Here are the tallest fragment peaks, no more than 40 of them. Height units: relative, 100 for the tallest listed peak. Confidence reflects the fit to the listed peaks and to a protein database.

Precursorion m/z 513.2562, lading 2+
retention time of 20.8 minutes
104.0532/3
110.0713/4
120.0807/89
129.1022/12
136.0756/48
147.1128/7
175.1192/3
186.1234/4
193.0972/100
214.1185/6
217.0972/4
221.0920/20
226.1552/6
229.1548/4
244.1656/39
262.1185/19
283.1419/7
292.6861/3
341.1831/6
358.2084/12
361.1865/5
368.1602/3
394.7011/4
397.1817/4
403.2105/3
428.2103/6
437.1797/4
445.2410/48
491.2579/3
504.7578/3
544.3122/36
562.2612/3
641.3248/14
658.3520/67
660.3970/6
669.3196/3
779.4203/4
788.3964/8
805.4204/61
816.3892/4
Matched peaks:
y1 +K: 147.1128
y2 +P: 244.1656
y3 +N: 358.2084
y4 +S: 445.2410
y5 +V: 544.3122
y6 +N: 658.3520
y7 +F: 805.4204
y7^2+: 403.2105
b2 +GY: 221.0920
b3 +F: 368.1602
y1-H2O: 129.1022
y2-H2O: 226.1552
y3-NH3: 341.1831
y4-NH3: 428.2103
y4-H2O^2+: 214.1185
y6-NH3: 641.3248
y7-NH3: 788.3964
y7-NH3^2+: 394.7011
a2: 193.0972
internal FN: 262.1185
internal FNV: 361.1865
imm F: 120.0807
imm Y: 136.0756
Top candidate: GYFNVSNPK
Match probability: 0.99
Close rivals: none found
Molecular formula: C47H68N12O14
Calculated monoisotopic mass: 1024.4978 Da
Bonds covered: 7 of 8
Source protein: Beta-galactosidase (Amuc_1686, B2UM60)
Location: 533-541
Precursor neutral mass: 1024.498 Da
Stretches of unproven order: G1-Y2

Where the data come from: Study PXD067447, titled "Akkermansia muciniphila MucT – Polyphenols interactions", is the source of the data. The sample under study is from Akkermansia muciniphila ATCC BAA-835. The sample: strain: MucT (ATCC BAA-835); material: cells; medium: basal medium; treatment: vehicle control; time: 12 h. Proteolytic enzyme: trypsin. MS2 spectra: HCD, acquired on Orbitrap Exploris 480.